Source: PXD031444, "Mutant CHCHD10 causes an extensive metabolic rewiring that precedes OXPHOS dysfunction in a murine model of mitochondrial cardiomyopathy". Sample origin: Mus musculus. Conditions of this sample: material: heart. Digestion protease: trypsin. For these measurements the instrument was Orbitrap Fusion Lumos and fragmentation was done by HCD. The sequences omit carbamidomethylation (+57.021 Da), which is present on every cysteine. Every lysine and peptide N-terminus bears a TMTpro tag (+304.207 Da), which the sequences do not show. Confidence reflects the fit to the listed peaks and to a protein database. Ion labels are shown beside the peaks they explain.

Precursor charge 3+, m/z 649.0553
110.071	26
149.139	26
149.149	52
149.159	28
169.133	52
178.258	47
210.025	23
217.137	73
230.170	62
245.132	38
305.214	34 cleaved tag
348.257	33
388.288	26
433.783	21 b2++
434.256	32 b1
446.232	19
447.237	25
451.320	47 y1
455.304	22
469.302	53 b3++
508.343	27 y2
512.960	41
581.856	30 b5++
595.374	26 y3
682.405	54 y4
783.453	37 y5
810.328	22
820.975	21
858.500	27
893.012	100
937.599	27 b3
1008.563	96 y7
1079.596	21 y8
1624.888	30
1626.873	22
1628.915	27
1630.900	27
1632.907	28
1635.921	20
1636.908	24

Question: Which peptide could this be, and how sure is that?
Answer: {"EKAPQTSSGK": 0.99}

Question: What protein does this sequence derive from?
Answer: CapZ-interacting protein (Rcsd1, Q3UZA1), residues 347 to 356.